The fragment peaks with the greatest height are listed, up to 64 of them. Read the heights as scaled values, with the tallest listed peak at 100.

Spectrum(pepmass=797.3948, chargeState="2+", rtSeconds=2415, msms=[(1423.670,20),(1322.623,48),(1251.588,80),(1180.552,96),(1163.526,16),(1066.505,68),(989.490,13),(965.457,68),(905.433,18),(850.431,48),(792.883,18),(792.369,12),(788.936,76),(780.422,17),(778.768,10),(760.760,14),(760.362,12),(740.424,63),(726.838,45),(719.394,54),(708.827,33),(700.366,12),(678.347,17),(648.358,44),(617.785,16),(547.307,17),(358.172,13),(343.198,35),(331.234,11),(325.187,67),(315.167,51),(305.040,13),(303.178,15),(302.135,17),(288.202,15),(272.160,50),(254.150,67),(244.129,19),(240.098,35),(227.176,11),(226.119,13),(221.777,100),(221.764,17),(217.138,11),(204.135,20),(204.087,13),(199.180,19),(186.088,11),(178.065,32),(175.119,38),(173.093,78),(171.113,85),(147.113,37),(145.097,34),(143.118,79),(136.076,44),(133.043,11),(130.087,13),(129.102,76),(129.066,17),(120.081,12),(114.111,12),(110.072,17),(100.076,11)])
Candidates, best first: {"AVTAANTDMATSEALK": "confident, 99%"}
Modified residues: none
Monoisotopic mass: 1592.7716 Da
Precursor mass error: +2.2 ppm
Share of listed intensity explained: 59%
Bonds covered: 12 of 15
Protein's organism: Homo sapiens
Peak annotations: 129.10 is y1-H2O, 130.09 is y1-NH3, 143.12 is a2, 145.10 is int TA-CO, 147.11 is y1, 171.11 is b2, 173.09 is int TA, 186.09 is int AN, 226.12 is int TAA-H2O, 244.13 is int TAA, 254.15 is b3-H2O, 272.16 is b3, 325.19 is b4-H2O, 331.23 is y3, 343.20 is b4, 358.17 is int TAAN, 547.31 is y5, 617.79 is y12-NH3++, 648.36 is y6, 719.39 is y7, 850.43 is y8, 965.46 is y9, 1066.51 is y10, 1163.53 is y11-NH3, 1180.55 is y11, 1251.59 is y12, 1322.62 is y13, 1423.67 is y14

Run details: Taxonomy: Homo sapiens. The sample: material: kidney tissue; method: LC-MS/MS, Q Exactive HF. Dissociation method: HCD.